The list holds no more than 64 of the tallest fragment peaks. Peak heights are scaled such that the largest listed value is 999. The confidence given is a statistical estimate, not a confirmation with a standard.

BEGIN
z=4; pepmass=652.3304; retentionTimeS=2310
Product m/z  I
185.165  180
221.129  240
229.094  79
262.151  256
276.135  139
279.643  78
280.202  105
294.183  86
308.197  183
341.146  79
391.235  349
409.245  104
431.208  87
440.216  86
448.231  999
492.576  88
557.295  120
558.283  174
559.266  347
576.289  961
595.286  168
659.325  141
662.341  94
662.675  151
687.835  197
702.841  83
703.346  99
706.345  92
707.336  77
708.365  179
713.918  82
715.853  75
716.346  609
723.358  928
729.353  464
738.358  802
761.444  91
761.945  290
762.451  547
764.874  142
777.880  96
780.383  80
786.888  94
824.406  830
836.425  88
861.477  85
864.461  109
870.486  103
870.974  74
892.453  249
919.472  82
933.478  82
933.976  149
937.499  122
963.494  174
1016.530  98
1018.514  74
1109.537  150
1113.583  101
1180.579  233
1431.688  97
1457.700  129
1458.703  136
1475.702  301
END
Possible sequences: {"AGETVHLQC[Carbamidomethyl]LAHGTPPLTFQWSR": "99%"}
Modified residues: carbamidomethylation on C9
Chemical formula: C116H176N34O33S
Error: +2.5 ppm
Bonds covered: 15 of 22
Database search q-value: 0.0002
Neutral mass: 2605.292 Da
What each peak is: y2 +SR at 262.151 | y3 +W at 448.231 | y4 +Q at 576.289 | y5 +F at 723.358 | y6 +T at 824.406 | y7 +L at 937.499 | b6 at 595.286 | b7 +L at 708.365 | b8 +Q at 836.425 | b10 +C[Carbamidomethyl]L at 1109.537 | b11 +A at 1180.579 | b12++ +H at 659.325 | b13++ +G at 687.835 | b14 +T at 1475.702 | b14++ at 738.358 | b14+++ at 492.576 | b15++ +P at 786.888 | y3-NH3 at 431.208 | y4-H2O at 558.283 | y4-NH3 at 559.266 | y4-H2O++ at 279.643 | y7-H2O at 919.472 | y8-H2O at 1016.530 | y9-H2O at 1113.583 | y9-H2O++ at 557.295 | b4-H2O at 341.146 | b5-H2O at 440.216 | b14-H2O at 1457.700 | b14-NH3 at 1458.703 | b14-H2O++ at 729.353 | b15-H2O++ at 777.880 | b18-H2O++ at 933.478 | b18-NH3++ at 933.976 | FQ internal at 276.135 | PPL internal at 308.197 | TPPL internal at 409.245

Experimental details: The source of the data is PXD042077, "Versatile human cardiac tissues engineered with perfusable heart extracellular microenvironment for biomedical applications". Derived from Sus scrofa domesticus. Sample details: material: decellularized heart extracellular matrix hydrogel. Proteins were proteolysed with trypsin. MS instrument: Q Exactive HF | fragmentation: HCD.